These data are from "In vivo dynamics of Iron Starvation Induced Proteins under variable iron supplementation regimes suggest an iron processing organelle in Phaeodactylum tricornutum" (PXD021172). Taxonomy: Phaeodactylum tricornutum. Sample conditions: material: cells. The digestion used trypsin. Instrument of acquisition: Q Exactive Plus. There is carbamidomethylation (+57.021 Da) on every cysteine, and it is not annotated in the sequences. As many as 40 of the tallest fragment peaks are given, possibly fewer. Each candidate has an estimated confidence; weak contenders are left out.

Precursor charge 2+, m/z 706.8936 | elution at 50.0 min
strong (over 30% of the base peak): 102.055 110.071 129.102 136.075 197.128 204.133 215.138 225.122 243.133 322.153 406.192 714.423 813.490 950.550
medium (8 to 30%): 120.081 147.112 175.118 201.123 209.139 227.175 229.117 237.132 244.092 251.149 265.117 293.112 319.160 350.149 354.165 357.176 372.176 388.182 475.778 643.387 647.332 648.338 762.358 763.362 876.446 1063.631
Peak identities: 110.07 immonium H, 136.08 immonium Y, 175.12 y1, 322.15 a2, 350.15 b2, 475.78 y9^2+, 643.39 y6, 714.42 y7, 813.49 y8, 950.55 y9, 1063.63 y10
Best candidate: WYIHVAALQGVR, probability 99%
Modifications: none; Explained intensity: 38%; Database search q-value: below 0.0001; Protein match: Translation elongation factor EF1B beta/delta subunit guanine nucleotide exchange domain-containing protein (PTTT1_LOCUS23195, A0A8J9X2J4); Residues: 92-103; Stretches of unproven order: W1-Y2, A7-V11